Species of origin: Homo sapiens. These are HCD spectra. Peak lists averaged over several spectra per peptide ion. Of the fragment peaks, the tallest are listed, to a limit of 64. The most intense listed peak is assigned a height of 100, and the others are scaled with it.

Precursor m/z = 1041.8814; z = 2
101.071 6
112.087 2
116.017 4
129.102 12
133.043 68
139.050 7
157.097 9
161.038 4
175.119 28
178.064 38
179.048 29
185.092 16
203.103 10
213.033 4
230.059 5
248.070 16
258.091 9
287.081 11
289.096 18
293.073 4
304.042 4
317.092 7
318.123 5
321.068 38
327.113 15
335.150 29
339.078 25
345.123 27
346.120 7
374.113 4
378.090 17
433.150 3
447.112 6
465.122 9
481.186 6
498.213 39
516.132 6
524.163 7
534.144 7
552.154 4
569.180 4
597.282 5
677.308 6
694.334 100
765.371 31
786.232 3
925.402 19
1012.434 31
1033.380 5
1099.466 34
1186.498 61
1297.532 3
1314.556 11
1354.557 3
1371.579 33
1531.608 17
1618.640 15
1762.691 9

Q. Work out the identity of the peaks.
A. 175.119 [y1 +R]; 335.150 [y2 +C[Carbamidomethyl]]; 498.213 [y3 +Y]; 597.282 [y4 +V]; 694.334 [y5 +P]; 765.371 [y6 +A]; 925.402 [y7 +C[Carbamidomethyl]]; 1012.434 [y8 +S]; 1099.466 [y9 +S]; 1186.498 [y10 +S]; 1314.556 [y11 +Q]; 1371.579 [y12 +G]; 1531.608 [y13 +C[Carbamidomethyl]]; 1618.640 [y14 +S]; 1762.691 [y16 +GS]; 321.068 [b2 +C[Carbamidomethyl]C[Carbamidomethyl]]; 378.090 [b3 +G]; 465.122 [b4 +S]; 552.154 [b5 +S]; 318.123 [y2-NH3]; 481.186 [y3-NH3]; 677.308 [y5-NH3]; 1297.532 [y11-NH3]; 1354.557 [y12-NH3]; 447.112 [b4-H2O]; 534.144 [b5-H2O]; 133.043 [a1]; 293.073 [a2]; 524.163 [a5]; 230.059 [internal SC[Carbamidomethyl]-H2O]; 248.070 [internal SC[Carbamidomethyl]]; 346.120 [internal C[Carbamidomethyl]GQ]; 433.150 [internal SC[Carbamidomethyl]GQ]; 101.071 [Imm-Q]; 112.087 [Imm-R-NH3]

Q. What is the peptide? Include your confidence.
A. C[Carbamidomethyl]C[Carbamidomethyl]GSSC[Carbamidomethyl]GQSSSC[Carbamidomethyl]APVYC[Carbamidomethyl]R
Probability correct: 99%

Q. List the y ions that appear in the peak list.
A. y1, y2, y3, y4, y5, y6, y7, y8, y9, y10, y11, y12, y13, y14 and y16.

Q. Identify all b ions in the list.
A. b2, b3, b4 and b5.